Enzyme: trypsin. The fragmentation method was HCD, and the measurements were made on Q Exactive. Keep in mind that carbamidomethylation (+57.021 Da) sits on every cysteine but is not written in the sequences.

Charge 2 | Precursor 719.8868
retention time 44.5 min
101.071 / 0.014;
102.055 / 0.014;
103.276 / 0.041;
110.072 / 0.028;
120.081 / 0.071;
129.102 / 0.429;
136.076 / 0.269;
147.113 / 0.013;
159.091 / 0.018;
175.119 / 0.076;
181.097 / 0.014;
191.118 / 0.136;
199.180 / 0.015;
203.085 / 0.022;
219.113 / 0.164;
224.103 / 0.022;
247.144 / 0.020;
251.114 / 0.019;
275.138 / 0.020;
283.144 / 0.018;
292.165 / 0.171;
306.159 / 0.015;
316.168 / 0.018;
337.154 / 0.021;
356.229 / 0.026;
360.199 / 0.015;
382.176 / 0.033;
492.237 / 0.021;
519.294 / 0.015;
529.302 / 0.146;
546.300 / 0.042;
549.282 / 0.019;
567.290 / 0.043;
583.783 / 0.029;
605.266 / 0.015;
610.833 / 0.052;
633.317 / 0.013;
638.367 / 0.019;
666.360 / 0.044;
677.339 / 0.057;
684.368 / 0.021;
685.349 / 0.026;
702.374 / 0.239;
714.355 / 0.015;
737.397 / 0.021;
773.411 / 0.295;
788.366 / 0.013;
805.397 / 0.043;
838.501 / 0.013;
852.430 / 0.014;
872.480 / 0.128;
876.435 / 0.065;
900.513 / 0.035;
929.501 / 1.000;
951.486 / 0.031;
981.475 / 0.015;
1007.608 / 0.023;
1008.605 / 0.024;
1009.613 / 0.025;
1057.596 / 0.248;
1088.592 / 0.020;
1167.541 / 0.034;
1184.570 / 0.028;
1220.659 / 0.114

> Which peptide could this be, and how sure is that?
* AFYKGVAPLWMR (prob. 99%)

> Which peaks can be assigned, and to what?
y8 at 929.501, y6 at 773.411, immonium Y at 136.076, y9 at 1057.596, y5 at 702.374, int YK at 292.165, b2 at 219.113, y9 2+ at 529.302, a2 at 191.118, y7 at 872.480, y10 at 1220.659, y1 at 175.119, immonium F at 120.081, y10 2+ at 610.833, b6 at 666.360, b5 at 567.290, b3 at 382.176, int KGVA at 356.229, y5-NH3 at 685.349, y3 at 492.237, b7 at 737.397, y11 2+ at 684.368, b5-H2O at 549.282, a6 at 638.367, immonium W at 159.091, y2 at 306.159, b7-H2O 2+ at 360.199

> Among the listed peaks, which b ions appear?
b2, b3, b5, b6 and b7.